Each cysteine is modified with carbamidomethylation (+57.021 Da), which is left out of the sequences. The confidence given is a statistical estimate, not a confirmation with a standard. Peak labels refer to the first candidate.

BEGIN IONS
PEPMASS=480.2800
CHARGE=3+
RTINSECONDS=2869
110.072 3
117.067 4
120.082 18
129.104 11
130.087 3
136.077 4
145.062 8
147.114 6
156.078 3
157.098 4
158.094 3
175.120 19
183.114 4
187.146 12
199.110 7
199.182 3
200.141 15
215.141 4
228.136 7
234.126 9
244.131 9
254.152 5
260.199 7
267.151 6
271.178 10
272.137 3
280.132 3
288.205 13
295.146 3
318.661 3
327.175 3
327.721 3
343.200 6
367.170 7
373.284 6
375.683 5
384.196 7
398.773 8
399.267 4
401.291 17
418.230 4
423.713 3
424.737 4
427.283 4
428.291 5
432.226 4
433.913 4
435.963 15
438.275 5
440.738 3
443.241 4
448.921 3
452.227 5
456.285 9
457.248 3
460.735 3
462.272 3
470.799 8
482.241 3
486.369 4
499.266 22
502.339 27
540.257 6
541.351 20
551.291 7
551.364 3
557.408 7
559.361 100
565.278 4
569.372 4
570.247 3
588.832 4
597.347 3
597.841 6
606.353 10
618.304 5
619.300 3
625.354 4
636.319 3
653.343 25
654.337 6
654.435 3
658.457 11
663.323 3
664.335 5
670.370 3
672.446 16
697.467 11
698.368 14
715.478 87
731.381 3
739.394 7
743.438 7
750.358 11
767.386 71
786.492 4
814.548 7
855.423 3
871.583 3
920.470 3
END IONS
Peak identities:
ion	m/z
y1+	175.120
y2+	288.205
y3+	401.291
y4+	502.339
y5+	559.361
y6+	672.446
y7+	786.492
y11++	606.353
b2+	228.136
b4+	499.266
b6+	653.343
b6++	327.175
b7+	767.386
b7++	384.196
b8++	440.738
y1-NH3+	158.094
y2-NH3+	271.178
y5-H2O+	541.351
y6-H2O+	654.435
y6-H2O++	327.721
y9-NH3++	462.272
y11-H2O++	597.347
y11-NH3++	597.841
b4-NH3+	482.241
b6-NH3+	636.319
b6-NH3++	318.661
b7-NH3+	750.358
b7-NH3++	375.683
b8-NH3++	432.226
b9-NH3+	920.470
b9-NH3++	460.735
a2+	200.141
a7+	739.394
internal TI-CO	187.146
internal TI	215.141
internal RD	272.137
Assignment: NLRDPGNLGTILR
Estimated confidence: very strong, 99%
Next best: none
Modified residues: none
Formula: C61H107N21O19
Precursor mass error: +9.0 ppm
From protein: rRNA methyltransferase 3, mitochondrial (MRM3, Q9HC36)
Location: 216-228
Taxon: Homo sapiens
Observed mass: 1437.818 Da
Residues the ladder does not order: N1-L2, R3-D4, P5-G6

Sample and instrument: Species of origin: Homo sapiens. Fragmentation was done with HCD.